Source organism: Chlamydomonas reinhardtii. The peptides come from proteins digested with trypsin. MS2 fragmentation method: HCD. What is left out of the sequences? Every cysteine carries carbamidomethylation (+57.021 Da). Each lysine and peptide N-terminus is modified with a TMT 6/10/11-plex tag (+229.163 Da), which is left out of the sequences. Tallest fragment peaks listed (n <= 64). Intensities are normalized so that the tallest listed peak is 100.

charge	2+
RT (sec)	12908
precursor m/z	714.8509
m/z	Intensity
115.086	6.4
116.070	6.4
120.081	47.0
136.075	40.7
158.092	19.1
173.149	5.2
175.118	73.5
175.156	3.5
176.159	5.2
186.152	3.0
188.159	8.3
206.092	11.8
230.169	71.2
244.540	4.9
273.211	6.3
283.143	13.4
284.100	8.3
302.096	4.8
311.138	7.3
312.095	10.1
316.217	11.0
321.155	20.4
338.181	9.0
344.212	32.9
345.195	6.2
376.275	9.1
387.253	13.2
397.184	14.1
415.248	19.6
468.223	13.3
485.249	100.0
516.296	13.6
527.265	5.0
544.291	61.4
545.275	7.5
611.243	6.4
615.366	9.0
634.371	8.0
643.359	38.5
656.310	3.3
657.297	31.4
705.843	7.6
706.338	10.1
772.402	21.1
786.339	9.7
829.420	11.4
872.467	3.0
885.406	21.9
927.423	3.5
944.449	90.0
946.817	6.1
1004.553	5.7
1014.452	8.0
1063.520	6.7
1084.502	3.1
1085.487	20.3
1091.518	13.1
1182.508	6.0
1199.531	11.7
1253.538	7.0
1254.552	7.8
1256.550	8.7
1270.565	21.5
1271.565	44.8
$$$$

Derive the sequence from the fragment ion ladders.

Precursor: m/z 714.8509; charge: 2+; neutral mass: 1427.687 Da.

For the y series, read from the C-terminus and start from water plus a proton (19.018):
y1 175.118: +156.100 = R
y2 338.181: +163.063 = Y
y3 485.249: +147.068 = F
y5 657.297: +172.048 = a gap that could be D + G
y6 786.339: +129.042 = E
y7 885.406: +99.067 = V
y8 1014.452: +129.046 = E
y9 1085.487: +71.035 = A
Taking the last y ion from MH+ leaves 343.21 = N with the terminal +229.16

In the b series, reading runs from the N-terminus and begins at a proton (1.007):
b1 344.212: +343.205 = N with the terminal +229.16
b2 415.248: +71.036 = A
b3 544.291: +129.043 = E
b4 643.359: +99.068 = V
b5 772.402: +129.043 = E
b6 829.420: +57.018 = G
b7 944.449: +115.029 = maybe D
b8 1091.518: +147.069 = F
Interval from the last b ion to the full peptide (MH+ less H2O): 319.17 = a gap that could be R + Y

From these steps alone: NAEVEG[gap 115.029]FYR.

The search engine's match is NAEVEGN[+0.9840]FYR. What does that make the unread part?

115.029 Da is N[+0.9840], whose residues add up to 115.027.
Total: 1427.688 Da calculated, 1427.687 Da from the precursor.

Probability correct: 99%
Annotation:
mz,ion
485.249,y3
944.449,b7
175.118,y1
230.169,cleaved tag
544.291,b3
120.081,Imm-F
136.075,Imm-Y
643.359,b4
344.212,b1
657.297,y5
885.406,y7
772.402,b5
321.155,y2-NH3
1085.487,y9
415.248,b2
158.092,y1-NH3
516.296,a3
283.143,internal FY-CO
468.223,y3-NH3
387.253,a2
1091.518,b8
829.420,b6
316.217,a1
706.338,p-NH3^2
786.339,y6
615.366,a4
338.181,y2
1014.452,y8
705.843,p-H2O^2
311.138,internal FY
1063.520,a8
527.265,b3-NH3
302.096,internal EGN[+0.9840]
927.423,b7-NH3